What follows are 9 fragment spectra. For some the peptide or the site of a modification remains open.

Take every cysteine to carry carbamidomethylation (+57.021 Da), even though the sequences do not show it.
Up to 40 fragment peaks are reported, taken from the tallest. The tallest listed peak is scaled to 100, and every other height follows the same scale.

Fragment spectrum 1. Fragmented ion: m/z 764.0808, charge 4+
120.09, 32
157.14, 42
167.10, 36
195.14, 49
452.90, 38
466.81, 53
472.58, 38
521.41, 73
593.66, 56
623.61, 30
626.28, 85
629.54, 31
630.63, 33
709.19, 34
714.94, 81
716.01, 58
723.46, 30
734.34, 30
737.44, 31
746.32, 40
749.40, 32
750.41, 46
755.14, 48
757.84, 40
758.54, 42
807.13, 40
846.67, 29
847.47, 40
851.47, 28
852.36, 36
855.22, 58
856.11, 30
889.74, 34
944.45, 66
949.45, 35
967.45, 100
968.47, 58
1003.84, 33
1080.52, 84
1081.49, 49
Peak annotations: 521.41 (y9^2); 623.61 (b11-H3PO4^2); 723.46 (b6); 734.34 (y19^3); 749.40 (y7-H3PO4); 750.41 (y6); 758.54 (y13^2); 807.13 (y14^2); 847.47 (y7); 852.36 (b7); 944.45 (y8); 949.45 (b8-H2O); 967.45 (b8); 968.47 (b8 M+1); 1080.52 (b9); 1081.49 (b9 M+1)
ID: EVHDELEDLPS(ph)PPPPLS(ph)PPPTTS(ph)PHK (more likely than not); else EVHDELEDLPS(ph)PPPPLS(ph)PPPTT(ph)SPHK (less likely); else EVHDELEDLPS(ph)PPPPLS(ph)PPPT(ph)TSPHK (less likely)
Protein: Gephyrin (GPHN, Q9NQX3)
Taxon: Homo sapiens
Measured neutral mass: 3052.294 Da

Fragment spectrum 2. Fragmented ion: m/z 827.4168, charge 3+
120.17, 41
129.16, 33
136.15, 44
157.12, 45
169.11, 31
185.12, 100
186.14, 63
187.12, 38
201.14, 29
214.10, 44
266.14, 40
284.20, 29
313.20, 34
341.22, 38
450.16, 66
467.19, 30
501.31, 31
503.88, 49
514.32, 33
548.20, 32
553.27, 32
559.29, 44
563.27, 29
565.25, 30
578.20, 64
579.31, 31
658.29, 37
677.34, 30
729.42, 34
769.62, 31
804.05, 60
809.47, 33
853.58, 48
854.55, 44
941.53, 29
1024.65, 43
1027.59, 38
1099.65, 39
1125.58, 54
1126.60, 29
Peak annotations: no assignments
ID: no reliable match
Measured neutral mass: 2479.229 Da

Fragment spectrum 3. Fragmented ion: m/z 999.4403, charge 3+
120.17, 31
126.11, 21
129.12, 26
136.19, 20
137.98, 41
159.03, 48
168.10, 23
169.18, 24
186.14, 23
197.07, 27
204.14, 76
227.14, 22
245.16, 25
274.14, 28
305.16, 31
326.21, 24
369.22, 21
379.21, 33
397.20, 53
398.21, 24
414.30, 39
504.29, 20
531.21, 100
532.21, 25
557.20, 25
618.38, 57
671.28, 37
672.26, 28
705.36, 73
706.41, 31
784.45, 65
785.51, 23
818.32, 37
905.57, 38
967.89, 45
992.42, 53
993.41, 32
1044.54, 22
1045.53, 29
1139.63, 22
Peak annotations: no assignments
ID: none found
Measured neutral mass: 2995.299 Da

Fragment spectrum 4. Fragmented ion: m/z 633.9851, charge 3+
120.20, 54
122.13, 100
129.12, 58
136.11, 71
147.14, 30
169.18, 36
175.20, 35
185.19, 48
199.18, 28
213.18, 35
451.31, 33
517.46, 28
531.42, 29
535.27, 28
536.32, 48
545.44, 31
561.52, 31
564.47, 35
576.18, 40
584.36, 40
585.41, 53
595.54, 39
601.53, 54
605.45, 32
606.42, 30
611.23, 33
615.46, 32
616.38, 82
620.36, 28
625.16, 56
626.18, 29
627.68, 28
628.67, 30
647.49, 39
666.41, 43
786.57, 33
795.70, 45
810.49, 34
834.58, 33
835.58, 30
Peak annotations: 120.20 (F immonium); 136.11 (Y immonium); 175.20 (y1); 185.19 (a2); 213.18 (b2); 451.31 (y3); 564.47 (y4); 601.53 (p-H3PO4^3); 666.41 (b6); 810.49 (y6-H3PO4); 834.58 (b8)
ID: LVARPEPATGYT(ph)LEFR (more likely than not); else LVARPEPAT(ph)GYTLEFR (less likely)
Protein: Fascin (FSCN1, Q16658)
Taxon: Homo sapiens
Measured neutral mass: 1898.933 Da

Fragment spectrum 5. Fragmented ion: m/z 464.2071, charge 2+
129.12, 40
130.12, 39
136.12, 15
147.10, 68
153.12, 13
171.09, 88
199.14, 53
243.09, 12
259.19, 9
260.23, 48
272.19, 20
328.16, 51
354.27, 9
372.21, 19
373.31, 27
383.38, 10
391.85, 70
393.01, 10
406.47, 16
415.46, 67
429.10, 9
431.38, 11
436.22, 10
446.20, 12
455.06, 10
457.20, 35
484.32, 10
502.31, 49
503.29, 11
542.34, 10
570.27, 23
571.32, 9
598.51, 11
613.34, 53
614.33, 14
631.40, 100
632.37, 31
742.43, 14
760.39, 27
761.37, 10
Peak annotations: 129.12 (y1-H2O); 147.10 (y1); 199.14 (b2-H3PO4); 260.23 (y2); 328.16 (b3-H3PO4); 373.31 (y3); 415.46 (p-H3PO4^2); 457.20 (b4-H3PO4); 484.32 (y4-H2O); 502.31 (y4); 503.29 (y4 M+1); 570.27 (b5-H3PO4); 571.32 (b5-H3PO4 M+1); 631.40 (y5); 632.37 (y5 M+1)
ID: ES(ph)EELLK (highly likely); else ES(ph)EEILK (less likely)
PTMs: phosphorylation on S2
Chemical formula: C36H63N8O18P
Mass error: -0.2 ppm
Measured neutral mass: 926.400 Da
Stretches of unproven order: E1-S2

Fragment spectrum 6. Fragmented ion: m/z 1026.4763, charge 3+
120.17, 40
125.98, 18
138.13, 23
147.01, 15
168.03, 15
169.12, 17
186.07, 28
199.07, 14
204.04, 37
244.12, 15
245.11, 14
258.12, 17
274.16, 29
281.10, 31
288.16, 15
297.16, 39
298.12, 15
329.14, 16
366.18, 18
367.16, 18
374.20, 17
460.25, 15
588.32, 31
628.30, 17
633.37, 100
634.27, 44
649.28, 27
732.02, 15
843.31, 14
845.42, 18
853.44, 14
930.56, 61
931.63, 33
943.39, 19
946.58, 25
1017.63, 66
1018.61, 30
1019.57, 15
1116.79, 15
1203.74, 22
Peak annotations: no assignments
ID: unidentified
Measured neutral mass: 3076.407 Da

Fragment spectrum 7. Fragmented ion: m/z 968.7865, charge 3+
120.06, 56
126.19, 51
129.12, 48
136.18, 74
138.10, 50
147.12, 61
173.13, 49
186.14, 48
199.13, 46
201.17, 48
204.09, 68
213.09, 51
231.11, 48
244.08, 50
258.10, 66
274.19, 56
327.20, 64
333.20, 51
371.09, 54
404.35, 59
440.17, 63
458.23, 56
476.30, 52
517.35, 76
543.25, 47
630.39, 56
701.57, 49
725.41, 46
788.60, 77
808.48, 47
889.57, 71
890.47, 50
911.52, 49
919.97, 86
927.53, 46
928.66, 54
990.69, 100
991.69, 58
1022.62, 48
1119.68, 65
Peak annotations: no assignments
ID: no confident match
Measured neutral mass: 2903.338 Da

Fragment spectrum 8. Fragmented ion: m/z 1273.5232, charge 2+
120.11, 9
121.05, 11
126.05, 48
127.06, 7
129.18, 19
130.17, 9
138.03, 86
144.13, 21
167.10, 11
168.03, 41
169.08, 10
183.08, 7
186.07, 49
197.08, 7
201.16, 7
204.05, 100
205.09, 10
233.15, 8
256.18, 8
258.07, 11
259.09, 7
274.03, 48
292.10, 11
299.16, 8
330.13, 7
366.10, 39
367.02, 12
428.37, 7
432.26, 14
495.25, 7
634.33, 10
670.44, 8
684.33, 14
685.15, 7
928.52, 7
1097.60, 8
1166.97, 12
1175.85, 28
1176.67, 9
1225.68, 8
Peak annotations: no assignments
ID: unknown
Measured neutral mass: 2545.032 Da

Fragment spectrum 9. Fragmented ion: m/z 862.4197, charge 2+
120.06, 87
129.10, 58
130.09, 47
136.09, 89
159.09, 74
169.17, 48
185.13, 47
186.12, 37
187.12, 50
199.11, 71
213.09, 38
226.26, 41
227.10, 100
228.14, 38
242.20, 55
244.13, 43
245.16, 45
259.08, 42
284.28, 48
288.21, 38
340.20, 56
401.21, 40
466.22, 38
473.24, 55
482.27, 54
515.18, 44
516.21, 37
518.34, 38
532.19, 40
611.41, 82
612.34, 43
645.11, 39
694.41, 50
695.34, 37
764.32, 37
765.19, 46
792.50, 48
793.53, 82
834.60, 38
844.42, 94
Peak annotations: no assignments
ID: no confident match
Measured neutral mass: 1722.825 Da

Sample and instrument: In terms of species, the sample is from Homo sapiens. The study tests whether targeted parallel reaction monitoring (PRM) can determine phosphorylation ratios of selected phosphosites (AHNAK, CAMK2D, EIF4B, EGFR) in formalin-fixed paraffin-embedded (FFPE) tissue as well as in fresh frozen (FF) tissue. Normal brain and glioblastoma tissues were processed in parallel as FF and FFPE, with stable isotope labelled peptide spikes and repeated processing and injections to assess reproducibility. Acquisition instrument: Orbitrap Fusion Lumos. Fragments were measured at unit resolution, so match them within 0.5 m/z.